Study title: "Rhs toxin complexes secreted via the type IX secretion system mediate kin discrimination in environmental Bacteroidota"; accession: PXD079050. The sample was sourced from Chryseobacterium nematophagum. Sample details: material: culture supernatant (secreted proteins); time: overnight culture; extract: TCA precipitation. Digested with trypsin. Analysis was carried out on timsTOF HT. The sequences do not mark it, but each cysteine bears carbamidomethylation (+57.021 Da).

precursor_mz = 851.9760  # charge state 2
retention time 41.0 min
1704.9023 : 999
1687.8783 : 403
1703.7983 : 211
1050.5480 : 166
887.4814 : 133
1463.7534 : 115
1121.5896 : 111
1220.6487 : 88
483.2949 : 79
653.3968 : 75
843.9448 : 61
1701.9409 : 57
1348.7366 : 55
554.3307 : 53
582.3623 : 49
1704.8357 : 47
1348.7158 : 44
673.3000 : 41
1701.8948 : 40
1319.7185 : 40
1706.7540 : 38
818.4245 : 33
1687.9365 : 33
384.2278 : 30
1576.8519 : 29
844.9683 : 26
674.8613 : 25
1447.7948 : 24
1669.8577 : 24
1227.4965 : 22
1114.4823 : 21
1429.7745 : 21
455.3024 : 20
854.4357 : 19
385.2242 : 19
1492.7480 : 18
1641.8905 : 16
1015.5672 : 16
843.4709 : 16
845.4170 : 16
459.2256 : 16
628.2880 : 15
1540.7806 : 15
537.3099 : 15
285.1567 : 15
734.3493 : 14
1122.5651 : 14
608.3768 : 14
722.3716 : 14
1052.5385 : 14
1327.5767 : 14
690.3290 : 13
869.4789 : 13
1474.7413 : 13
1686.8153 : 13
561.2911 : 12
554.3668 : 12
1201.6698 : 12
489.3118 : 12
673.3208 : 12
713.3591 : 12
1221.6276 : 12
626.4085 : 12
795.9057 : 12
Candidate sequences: {"VGVQVVAPDQSSLIYK": "probable"}
Modified residues: none; Chemical formula: C77H127N19O24; Matched intensity: 20%; Species: Chryseobacterium nematophagum
Peaks accounted for: y9+ 1050.55, y10+ 1121.59, y11+ 1220.65, b5+ 483.29, b7+ 653.40, b6+ 582.36, y12+ 1319.72, b4+ 384.23, y13+ 1447.79, y13-H2O+ 1429.77, prec-NH3++ 843.47, y10++ 561.29, a6+ 554.37